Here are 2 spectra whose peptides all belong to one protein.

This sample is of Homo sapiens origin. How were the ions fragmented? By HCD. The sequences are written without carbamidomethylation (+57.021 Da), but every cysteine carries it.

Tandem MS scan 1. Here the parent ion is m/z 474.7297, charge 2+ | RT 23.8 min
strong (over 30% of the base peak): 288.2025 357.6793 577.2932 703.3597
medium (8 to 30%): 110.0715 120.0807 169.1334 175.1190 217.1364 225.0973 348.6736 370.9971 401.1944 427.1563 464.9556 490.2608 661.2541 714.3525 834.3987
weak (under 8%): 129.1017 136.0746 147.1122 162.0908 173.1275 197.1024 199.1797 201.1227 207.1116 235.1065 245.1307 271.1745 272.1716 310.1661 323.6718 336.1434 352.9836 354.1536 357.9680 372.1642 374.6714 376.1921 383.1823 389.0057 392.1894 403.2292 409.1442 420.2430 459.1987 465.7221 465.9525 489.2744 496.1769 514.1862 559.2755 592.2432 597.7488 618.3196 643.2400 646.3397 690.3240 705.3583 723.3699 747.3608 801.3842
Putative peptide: FSHSSDLR
Certainty: 99%
Annotated peaks: 110.0715 imm H; 120.0807 imm F; 175.1190 y1; 197.1024 int. SH-28; 207.1116 a2; 225.0973 int. SH; 235.1065 b2; 271.1745 y2-17; 288.2025 y2; 348.6736 y6-18^2; 354.1536 b3-18; 357.6793 y6^2; 372.1642 b3; 392.1894 y7-18^2; 401.1944 y7^2; 403.2292 y3; 427.1563 int. HSSD; 459.1987 b4; 465.7221 parent-18^2; 490.2608 y4; 577.2932 y5; 643.2400 b6-18; 661.2541 b6; 714.3525 y6; 801.3842 y7

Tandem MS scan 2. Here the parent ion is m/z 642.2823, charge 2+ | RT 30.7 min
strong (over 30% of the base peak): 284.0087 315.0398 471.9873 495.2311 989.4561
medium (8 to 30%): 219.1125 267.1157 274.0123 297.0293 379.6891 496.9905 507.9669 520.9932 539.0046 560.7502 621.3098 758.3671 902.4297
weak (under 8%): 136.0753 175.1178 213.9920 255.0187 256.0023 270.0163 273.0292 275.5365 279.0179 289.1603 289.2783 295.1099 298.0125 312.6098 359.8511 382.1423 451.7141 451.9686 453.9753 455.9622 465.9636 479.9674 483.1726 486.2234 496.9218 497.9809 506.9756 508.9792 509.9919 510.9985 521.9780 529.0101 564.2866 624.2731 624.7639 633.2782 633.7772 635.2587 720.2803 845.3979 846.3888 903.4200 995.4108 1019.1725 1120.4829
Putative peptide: YMSGSHGFQGGR
Certainty: 99%
Annotated peaks: 136.0753 imm Y; 175.1178 y1; 267.1157 a2; 289.1603 y3; 295.1099 b2; 379.6891 y7^2; 382.1423 b3; 451.7141 y9^2; 486.2234 y10-18^2; 495.2311 y10^2; 560.7502 y11^2; 564.2866 y5; 621.3098 y6; 633.2782 parent-18^2; 633.7772 parent-17^2; 720.2803 b7; 758.3671 y7; 845.3979 y8; 902.4297 y9; 989.4561 y10; 995.4108 b9; 1120.4829 y11

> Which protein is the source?
Zinc finger protein 214 (ZNF214, Q9UL59).

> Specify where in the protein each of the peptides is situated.
YMSGSHGFQGGR (155-166), FSHSSDLR (451-458).

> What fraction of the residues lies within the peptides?
Sequence coverage: 20/606 residues, 3%.